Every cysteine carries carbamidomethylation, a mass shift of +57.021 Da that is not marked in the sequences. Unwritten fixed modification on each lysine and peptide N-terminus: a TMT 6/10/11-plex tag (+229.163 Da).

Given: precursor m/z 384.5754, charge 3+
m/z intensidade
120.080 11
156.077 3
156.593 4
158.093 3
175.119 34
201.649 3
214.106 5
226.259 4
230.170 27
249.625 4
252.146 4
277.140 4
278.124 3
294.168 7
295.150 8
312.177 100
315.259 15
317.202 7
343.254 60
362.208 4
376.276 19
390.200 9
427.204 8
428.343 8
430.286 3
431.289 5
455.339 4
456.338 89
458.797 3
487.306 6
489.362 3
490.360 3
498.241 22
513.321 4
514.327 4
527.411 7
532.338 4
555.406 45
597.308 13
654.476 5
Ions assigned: 156.593 (y2++); 158.093 (y1-NH3); 175.119 (y1); 214.106 (y3++); 230.170 (intact tag); 249.625 (y4++); 294.168 (y2-H2O); 295.150 (y2-NH3); 312.177 (y2); 315.259 (a1); 343.254 (b1); 427.204 (y3); 428.343 (a2); 456.338 (b2); 498.241 (y4); 527.411 (a3); 555.406 (b3); 597.308 (y5); 654.476 (b4)
Putative IDs:
1) LLVVADHR (0.99)
Modifications: only the fixed ones; Theoretical neutral mass: 1150.7025 Da; Intensity explained: 81%; Cleavages seen: 7 of 7; Protein's organism: Homo sapiens

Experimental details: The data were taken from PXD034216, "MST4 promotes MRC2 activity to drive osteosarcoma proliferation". The sample analysed here came from Homo sapiens. Experimental condition: strain: SaOS-2; material: osteosarcoma cells; tmt mix: MST4 overexpression and empty vector control, three replicates each. The protease used was trypsin. Instrument = Orbitrap Fusion; fragmentation = HCD.